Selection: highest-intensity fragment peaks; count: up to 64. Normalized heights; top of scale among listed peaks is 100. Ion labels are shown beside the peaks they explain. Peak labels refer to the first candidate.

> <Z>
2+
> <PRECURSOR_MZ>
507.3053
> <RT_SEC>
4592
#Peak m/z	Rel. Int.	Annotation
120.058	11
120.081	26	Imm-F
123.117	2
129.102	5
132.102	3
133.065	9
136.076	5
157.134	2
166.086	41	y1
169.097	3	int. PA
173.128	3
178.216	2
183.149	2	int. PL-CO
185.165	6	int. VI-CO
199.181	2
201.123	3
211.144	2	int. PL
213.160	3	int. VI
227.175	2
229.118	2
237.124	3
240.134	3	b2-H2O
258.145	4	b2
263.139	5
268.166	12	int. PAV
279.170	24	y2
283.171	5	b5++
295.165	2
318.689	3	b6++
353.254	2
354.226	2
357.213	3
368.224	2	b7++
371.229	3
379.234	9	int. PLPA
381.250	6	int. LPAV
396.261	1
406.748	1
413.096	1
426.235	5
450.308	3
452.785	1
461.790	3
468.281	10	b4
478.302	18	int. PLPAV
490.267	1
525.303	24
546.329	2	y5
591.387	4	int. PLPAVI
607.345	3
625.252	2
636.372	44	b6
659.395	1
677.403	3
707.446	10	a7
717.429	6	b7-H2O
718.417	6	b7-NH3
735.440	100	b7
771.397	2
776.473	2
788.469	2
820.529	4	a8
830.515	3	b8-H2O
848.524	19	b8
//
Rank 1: KEPLPAVIF
Estimated confidence: near certain
Mass error: +0.3 ppm
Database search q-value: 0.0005
Protein match: PTB-containing, cubilin and LRP1-interacting protein (PID1, Q7Z2X4)
Location: 60-68
Taxon: Homo sapiens
Residues whose order the peaks leave open: K1-E2, P3-L4

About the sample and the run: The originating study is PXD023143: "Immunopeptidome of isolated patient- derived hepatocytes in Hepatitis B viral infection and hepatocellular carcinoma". Species sampled: Homo sapiens. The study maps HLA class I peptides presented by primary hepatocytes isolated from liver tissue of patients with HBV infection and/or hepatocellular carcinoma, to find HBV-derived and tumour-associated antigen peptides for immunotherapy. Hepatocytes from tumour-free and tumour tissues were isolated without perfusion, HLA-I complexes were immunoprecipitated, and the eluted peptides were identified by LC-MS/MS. The peptides were measured without protease digestion. The peptide ions were fragmented by HCD; the mass spectrometer was Orbitrap Fusion Lumos.